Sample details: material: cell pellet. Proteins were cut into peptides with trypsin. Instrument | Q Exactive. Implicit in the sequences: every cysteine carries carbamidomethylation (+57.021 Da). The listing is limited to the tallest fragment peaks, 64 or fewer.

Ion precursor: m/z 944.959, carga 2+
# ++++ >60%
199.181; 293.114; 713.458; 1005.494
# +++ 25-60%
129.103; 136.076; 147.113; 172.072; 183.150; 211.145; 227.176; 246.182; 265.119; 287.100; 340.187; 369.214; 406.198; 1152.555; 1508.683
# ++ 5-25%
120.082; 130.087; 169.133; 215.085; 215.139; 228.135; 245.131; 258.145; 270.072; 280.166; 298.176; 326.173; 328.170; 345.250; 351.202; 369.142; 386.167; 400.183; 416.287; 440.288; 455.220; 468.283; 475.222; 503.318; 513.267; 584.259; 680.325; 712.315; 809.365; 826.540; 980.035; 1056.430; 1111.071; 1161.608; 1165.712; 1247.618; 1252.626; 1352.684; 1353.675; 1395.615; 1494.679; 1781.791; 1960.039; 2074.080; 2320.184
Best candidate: YELMTVFPVEEEQFK
ID confidence: 0.99
Next best: nothing close
Calculated mass: 1887.8965 Da; Backbone bonds with an ion: 8 of 14; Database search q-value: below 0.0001; Neutral mass: 1887.903 Da; Residues the ladder does not order: Y1-E2, T5-V6, P8-V9, E11-F14
What each peak is:
120.082 → Imm-F
129.103 → y1-H2O
130.087 → y1-NH3
136.076 → Imm-Y
147.113 → y1
265.119 → a2
293.114 → b2
326.173 → int. PVE
406.198 → b3
475.222 → int. ELMT
584.259 → int. PVEEE
680.325 → y5
712.315 → int. PVEEEQ
809.365 → y6
1005.494 → y8
1152.555 → y9
1352.684 → y11
Probable co-eluting peptide: LLNGDVFDSSYDRGQPIEIPLSAVVK (3+, m/z 944.83): b2 227.176, y2 246.182, y3 345.250, y4 416.287, y5 503.318, b5 513.267, y7 713.458, y8 826.540, y19 2074.080